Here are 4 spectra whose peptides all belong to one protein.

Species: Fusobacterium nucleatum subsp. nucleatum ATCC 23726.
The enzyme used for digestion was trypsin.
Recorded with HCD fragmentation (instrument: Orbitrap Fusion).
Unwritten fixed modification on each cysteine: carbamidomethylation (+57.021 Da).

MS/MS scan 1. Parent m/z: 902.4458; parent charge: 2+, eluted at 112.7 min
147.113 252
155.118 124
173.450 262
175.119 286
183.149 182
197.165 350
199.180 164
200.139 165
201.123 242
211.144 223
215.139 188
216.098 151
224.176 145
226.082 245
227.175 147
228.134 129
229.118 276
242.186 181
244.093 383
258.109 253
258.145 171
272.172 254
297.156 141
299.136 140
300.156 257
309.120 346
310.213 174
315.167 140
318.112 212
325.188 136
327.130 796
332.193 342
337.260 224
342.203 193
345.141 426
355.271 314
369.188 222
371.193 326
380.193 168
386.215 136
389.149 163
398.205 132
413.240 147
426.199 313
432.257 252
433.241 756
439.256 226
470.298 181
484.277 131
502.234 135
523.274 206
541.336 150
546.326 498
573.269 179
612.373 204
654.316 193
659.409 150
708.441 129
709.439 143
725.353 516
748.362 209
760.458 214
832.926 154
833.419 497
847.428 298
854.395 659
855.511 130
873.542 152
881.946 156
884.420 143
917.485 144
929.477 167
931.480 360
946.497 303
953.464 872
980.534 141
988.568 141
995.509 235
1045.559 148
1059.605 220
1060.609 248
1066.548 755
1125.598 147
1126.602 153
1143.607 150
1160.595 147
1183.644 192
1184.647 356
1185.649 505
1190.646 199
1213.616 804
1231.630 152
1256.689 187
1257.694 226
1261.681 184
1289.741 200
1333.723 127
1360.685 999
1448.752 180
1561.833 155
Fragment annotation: 175.119: y1 +R | 272.172: y2 +P | 386.215: y3 +N | 523.274: y4 +H | 654.316: y5 +M | 725.353: y6 +A | 854.395: y7 +E | 953.464: y8 +V | 1066.548: y9 +L | 1213.616: y10 +F | 1360.685: y11 +F | 244.093: b2 +EN | 345.141: b3 +T | 369.188: y3-17 | 226.082: b2-18 | 327.130: b3-18 | 426.199: b4-18 | 573.269: b5-18 | 833.419: b7-18 | 216.098: a2 | 297.156: NTV-18 internal | 300.156: VEA internal | 315.167: NTV internal | 342.203: LVE internal | 413.240: LVEA internal
Peptide: ENTVFFLVEAMHNPR
Conf.: 0.99

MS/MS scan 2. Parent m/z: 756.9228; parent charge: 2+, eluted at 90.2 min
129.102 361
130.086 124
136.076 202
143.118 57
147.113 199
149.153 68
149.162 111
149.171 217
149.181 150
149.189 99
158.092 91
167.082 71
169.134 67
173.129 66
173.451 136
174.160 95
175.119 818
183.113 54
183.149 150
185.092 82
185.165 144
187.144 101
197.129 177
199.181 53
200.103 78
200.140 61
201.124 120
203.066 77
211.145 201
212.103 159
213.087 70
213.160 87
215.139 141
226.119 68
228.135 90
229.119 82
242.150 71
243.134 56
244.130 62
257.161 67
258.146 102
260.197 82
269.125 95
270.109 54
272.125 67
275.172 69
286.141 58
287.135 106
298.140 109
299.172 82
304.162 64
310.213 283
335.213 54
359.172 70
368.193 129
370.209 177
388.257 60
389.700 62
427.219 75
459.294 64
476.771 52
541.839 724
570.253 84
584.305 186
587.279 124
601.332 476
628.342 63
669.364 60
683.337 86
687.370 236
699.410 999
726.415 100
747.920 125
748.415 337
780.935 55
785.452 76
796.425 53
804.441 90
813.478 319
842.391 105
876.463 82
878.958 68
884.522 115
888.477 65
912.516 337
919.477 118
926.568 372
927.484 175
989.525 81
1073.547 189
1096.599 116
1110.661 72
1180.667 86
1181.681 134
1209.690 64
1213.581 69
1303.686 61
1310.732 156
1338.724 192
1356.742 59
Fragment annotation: 175.119: y1 +R | 304.162: y2 +E | 601.332: y5 +PSI | 813.478: y7 +IV | 926.568: y8 +L | 541.839: y9(2+) +R | 699.410: y12(2+) +SLD | 203.066: b2 +DS | 587.279: b5 +LDR | 912.516: b8 +LIV | 1096.599: b10 +PS | 1209.690: b11 +I | 1338.724: b12 +E | 158.092: y1-17 | 287.135: y2-17 | 584.305: y5-17 | 1180.667: y10-17 | 298.140: b3-18 | 570.253: b5-17 | 683.337: b6-17 | 796.425: b7-17 | 884.522: a8 | 1310.732: a12 | 747.920: precursor-18(2+) | 748.415: precursor-17(2+) | 167.082: PS-18 internal | 169.134: VP-28 internal | 173.129: SL-28 internal | 183.113: SL-18 internal | 185.092: PS internal | 185.165: IV-28 internal | 197.129: VP internal | 201.124: SL internal | 213.160: IV internal | 215.139: IE-28 internal | 229.119: LD internal | 243.134: IE internal | 310.213: IVP internal | 427.219: PSIE internal
Peptide: DSLDRLIVPSIER
Conf.: 0.99

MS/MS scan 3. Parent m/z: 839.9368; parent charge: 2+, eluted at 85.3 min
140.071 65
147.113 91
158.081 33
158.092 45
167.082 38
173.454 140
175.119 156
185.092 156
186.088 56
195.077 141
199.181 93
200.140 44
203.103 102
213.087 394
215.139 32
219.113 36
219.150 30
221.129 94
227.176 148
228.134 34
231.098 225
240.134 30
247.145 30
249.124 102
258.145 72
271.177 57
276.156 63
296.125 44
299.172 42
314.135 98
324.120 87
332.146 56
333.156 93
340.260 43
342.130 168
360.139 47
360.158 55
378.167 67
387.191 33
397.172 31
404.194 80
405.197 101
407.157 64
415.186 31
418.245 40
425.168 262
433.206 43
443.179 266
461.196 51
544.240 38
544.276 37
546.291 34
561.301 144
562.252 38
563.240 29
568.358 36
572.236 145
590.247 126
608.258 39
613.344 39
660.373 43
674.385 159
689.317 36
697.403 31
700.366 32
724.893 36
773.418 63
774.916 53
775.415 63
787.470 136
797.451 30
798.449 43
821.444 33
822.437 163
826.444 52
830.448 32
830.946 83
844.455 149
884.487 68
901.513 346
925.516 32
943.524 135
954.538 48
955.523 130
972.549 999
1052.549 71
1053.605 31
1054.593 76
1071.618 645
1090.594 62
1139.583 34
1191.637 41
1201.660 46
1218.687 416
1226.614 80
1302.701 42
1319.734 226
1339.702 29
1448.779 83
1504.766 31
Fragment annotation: 147.113: y1 +K | 276.156: y2 +E | 405.197: y3 +E | 561.301: y4 +R | 674.385: y5 +I | 787.470: y6 +I | 901.513: y7 +N | 972.549: y8 +A | 1071.618: y9 +V | 1218.687: y10 +F | 1319.734: y11 +T | 660.373: y11(2+) | 1448.779: y12 +E | 724.893: y12(2+) | 775.415: y13(2+) +T | 231.098: b2 +ET | 360.139: b3 +E | 608.258: b5 +TF | 258.145: y2-18 | 387.191: y3-18 | 544.276: y4-17 | 884.487: y7-17 | 954.538: y8-18 | 955.523: y8-17 | 1053.605: y9-18 | 1054.593: y9-17 | 1201.660: y10-17 | 1302.701: y11-17 | 213.087: b2-18 | 342.130: b3-18 | 443.179: b4-18 | 590.247: b5-18 | 689.317: b6-18 | 203.103: a2 | 332.146: a3 | 158.092: AN-28 internal | 186.088: AN internal | 199.181: II-28 internal | 200.140: NI-28 internal | 219.150: FV-28 internal | 221.129: TF-28 internal | 227.176: II internal | 228.134: NI internal | 247.145: FV internal | 249.124: TF internal | 299.172: ANI internal | 360.158: ETF-18 internal | 378.167: ETF internal
Peptide: ETETFVANIIREEK
Conf.: 0.99

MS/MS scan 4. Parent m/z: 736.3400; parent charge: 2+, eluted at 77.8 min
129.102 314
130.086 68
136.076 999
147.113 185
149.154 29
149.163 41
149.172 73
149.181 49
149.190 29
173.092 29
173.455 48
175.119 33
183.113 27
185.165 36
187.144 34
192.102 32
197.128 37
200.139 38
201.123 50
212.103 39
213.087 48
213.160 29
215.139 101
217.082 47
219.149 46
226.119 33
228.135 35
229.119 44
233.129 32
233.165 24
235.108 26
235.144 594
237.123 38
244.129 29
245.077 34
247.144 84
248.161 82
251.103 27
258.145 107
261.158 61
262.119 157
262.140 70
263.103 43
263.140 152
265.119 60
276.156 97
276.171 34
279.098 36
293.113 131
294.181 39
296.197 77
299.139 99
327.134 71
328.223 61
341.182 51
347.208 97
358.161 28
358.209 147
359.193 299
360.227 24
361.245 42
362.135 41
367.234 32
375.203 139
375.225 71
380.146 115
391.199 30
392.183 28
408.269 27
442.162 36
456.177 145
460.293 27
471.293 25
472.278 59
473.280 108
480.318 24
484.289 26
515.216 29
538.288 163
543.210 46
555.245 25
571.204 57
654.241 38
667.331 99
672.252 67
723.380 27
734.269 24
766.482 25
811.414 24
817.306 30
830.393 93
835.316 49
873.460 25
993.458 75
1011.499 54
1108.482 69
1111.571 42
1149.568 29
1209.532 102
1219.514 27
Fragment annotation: 147.113: y1 +K | 276.156: y2 +E | 375.225: y3 +V | 538.288: y4 +Y | 667.331: y5 +E | 830.393: y6 +Y | 993.458: y7 +Y | 1108.482: y8 +D | 1209.532: y9 +T | 263.140: b2 +VY | 129.102: y1-18 | 130.086: y1-17 | 258.145: y2-18 | 235.144: a2 | 362.135: YTD-18 internal | 380.146: YTD internal | 392.183: EYV internal | 442.162: DYY internal | 456.177: YYE internal | 543.210: YTDY internal | 555.245: YEYV internal | 571.204: DYYE internal | 136.076: immonium Y
Peptide: VYTDYYEYVEK
Conf.: 0.90

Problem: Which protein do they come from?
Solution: Tex-like protein N-terminal domain protein (HMPREF0397_1448, D5RE13).

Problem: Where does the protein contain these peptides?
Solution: VYTDYYEYVEK (203-213), DSLDRLIVPSIER (271-283), ENTVFFLVEAMHNPR (343-357), ETETFVANIIREEK (388-401).

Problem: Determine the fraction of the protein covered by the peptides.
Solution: They cover 53 of 722 residues (7%).